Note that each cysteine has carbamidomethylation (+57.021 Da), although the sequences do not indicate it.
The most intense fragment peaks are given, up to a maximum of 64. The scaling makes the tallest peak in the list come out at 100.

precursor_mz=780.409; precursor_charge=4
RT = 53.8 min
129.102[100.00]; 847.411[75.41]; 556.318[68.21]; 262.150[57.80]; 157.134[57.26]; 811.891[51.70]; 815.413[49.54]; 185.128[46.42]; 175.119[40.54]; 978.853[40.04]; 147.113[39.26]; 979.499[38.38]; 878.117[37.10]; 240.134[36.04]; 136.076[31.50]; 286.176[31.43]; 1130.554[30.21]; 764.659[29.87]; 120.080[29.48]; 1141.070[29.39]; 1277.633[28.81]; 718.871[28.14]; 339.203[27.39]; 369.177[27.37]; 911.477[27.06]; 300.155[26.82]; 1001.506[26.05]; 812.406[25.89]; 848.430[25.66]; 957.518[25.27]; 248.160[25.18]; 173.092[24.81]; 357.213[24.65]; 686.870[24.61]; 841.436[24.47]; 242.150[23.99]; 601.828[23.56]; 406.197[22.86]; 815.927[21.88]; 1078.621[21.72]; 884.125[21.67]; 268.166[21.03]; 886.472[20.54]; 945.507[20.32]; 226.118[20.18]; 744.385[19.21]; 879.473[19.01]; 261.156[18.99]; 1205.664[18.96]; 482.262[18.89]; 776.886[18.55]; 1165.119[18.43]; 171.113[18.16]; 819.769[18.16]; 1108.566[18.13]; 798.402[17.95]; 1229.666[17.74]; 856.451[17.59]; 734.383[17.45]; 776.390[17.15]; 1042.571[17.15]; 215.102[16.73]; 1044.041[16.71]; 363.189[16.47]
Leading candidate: LATALQKLEEAEKAADESERGM(ox)KVIESR
Assignment confidence: high
Calculated mass: 3117.5976 Da
Share of listed intensity explained: 30%
Taxon: Homo sapiens
Neutral mass: 3117.607 Da
Assigned peaks: 157.134: a2; 175.119: y1; 185.128: b2; 262.150: y2; 268.166: b3-H2O; 286.176: b3; 339.203: b4-H2O; 357.213: b4; 601.828: y10-H2O^2; 718.871: y12^2; 798.402: y21^3; 811.891: y14^2; 815.413: y15-CH4SO^2; 847.411: y15^2

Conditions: Derived from Homo sapiens. Recorded for this sample: clinical group: histologically normal; time: fetal; material: gut; extract: basic reversed-phase peptide fractionation; method: basic reversed-phase fractionation, LTQ Orbitrap Elite; fraction: 08. Proteolysis: trypsin. Fragmentation by HCD.